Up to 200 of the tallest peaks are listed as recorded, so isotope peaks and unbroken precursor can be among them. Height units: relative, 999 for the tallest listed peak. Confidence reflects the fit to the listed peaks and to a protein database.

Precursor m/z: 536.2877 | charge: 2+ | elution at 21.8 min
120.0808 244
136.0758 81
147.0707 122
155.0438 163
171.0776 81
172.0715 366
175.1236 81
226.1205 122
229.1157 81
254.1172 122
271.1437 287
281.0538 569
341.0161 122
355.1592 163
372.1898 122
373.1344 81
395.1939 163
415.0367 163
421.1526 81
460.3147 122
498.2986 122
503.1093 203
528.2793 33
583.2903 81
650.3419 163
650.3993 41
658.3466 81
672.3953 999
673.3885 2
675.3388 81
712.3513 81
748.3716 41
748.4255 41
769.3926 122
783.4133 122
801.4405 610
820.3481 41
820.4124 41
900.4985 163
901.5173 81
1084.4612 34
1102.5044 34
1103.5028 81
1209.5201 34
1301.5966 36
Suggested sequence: GNVEPDTVLK
Posterior probability: 90%
Runners-up: nothing close
Chemical formula: C46H78N12O17 | Backbone bonds with an ion: 4 of 9 | From protein: Copper transport protein ATX1-like (LOC101489829, A0A1S2XXX3)
Annotated peaks: 155.0438 b2-17, 172.0715 b2, 254.1172 b3-17, 271.1437 b3, 460.3147 y4, 672.3953 y6, 783.4133 y7-18, 801.4405 y7, 900.4985 y8

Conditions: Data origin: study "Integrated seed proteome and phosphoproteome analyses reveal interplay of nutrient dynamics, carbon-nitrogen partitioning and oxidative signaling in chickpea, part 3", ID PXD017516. Sample source (organism): Cicer arietinum. Digestion was done with trypsin. Instrument | TripleTOF 6600.